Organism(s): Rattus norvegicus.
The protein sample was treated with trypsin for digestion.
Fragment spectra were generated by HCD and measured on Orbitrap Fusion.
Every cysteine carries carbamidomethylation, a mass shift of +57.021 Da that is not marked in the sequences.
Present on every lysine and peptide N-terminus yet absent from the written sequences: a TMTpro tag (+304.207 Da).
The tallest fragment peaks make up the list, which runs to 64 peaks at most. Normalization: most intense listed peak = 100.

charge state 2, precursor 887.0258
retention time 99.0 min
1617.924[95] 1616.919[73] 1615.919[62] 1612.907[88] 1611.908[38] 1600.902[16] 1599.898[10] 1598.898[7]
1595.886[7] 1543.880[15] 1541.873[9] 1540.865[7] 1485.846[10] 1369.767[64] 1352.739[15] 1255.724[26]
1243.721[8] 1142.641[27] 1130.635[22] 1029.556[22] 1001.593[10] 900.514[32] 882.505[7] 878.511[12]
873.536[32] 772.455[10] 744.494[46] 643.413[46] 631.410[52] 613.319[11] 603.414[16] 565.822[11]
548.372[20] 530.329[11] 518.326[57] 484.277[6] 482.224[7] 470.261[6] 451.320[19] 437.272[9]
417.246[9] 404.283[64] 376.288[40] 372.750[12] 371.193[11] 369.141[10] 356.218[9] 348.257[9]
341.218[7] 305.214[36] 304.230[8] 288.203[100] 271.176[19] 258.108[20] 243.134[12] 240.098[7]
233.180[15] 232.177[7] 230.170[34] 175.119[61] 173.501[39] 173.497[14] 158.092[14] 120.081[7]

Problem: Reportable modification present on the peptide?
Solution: No.

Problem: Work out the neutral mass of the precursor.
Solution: 1772.037 Da. Working: subtract the proton mass 1.00728 from the m/z, then multiply by 2.

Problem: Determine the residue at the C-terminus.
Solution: It is arginine (R).

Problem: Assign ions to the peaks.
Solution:
175.12 → y1
288.20 → y2
417.25 → y3
530.33 → y4
643.41 → y5
772.46 → y6
900.51 → y7
1029.56 → y8
1142.64 → y9
1255.72 → y10
1369.77 → y11
404.28 → b1
518.33 → b2
631.41 → b3
744.49 → b4
873.54 → b5
1001.59 → b6
1130.64 → b7
1243.72 → b8
1485.85 → b10
158.09 → y1-NH3
271.18 → y2-NH3
882.51 → y7-H2O
1352.74 → y11-NH3
376.29 → a1
603.41 → a3
878.51 → precursor-NH3^2
240.10 → internal EQ-H2O
243.13 → internal LE
258.11 → internal EQ
341.22 → internal NLL
356.22 → internal LLE
371.19 → internal LEQ
470.26 → internal NLLE
484.28 → internal LLEQ
305.21 → cleaved tag

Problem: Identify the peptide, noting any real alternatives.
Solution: VNLLEQELLELR
Posterior probability: 99%

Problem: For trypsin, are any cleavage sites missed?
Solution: Zero.

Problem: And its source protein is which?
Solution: Leucine zipper putative tumor suppressor 1 (Lzts1, Q8CFC9), residues 466 to 477.

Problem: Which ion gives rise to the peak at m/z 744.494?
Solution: The signal at m/z 744.494 is annotated b4: the first 4 residues (VNLL), charge 1+.